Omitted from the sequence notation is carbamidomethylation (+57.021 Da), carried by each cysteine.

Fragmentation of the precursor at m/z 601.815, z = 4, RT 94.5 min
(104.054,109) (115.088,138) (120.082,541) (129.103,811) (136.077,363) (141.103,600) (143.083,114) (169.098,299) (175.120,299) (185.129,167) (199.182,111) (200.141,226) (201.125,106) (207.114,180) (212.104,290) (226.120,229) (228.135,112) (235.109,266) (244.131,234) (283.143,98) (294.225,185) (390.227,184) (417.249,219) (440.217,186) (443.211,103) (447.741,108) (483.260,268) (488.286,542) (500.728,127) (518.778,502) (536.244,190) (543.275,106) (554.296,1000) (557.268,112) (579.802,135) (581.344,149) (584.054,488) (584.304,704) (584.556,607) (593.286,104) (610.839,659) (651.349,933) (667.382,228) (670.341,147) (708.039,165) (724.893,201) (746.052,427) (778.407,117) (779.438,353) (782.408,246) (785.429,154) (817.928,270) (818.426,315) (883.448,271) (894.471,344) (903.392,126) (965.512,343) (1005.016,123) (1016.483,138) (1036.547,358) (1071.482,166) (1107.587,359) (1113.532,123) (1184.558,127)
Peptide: APNLDKMADDLLAAADKYALER
Conf.: 70%
Lower-ranked matches: APNLDKMADN(deam)LLAAADKYALER (20%)
The evidence is split between these peptides.
Assigned peaks (best match): 554.30 is y10++; 651.35 is y5; 584.30 is y21++++ isotope; 610.84 is y11++; 584.56 is y21++++ 2nd isotope; 141.10 is a2; 488.29 is y4; 518.78 is y9++; 584.05 is y21++++; 746.05 is y20+++; 136.08 is immonium Y; 1107.59 is y10; 1036.55 is y9; 894.47 is y7; 965.51 is y8; 818.43 is y15++ isotope; 175.12 is y1; 169.10 is b2; 212.10 is internal PN; 883.45 is y16++; 817.93 is y15++; 483.26 is y8++; 235.11 is internal YA; 782.41 is y14++; 244.13 is internal DK; 667.38 is y12++; 200.14 is internal NL-CO; 417.25 is y3; 724.89 is y13++; 536.24 is b10++; 440.22 is internal PNLD; 390.23 is y6++; 207.11 is internal YA-CO; 185.13 is internal LA; 1071.48 is b10; 708.04 is y19+++; 670.34 is y18+++; 115.09 is internal AA-CO; 1184.56 is b11; 1005.02 is y18++; 778.41 is y21+++; 143.08 is internal AA; 228.14 is internal NL; 104.05 is immonium M; 447.74 is y7++; 283.14 is b3

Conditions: The biological material was derived from Homo sapiens. Experimental condition: extract: whole proteome; method: triplex SILAC (light/medium/heavy), basic reversed-phase fractionation, Q Exactive; silac mix: light DMSO, medium lenalidomide 1 uM, heavy lenalidomide 10 uM; fraction: 16. Enzymatic digestion was performed using trypsin. Fragmentation technique: HCD.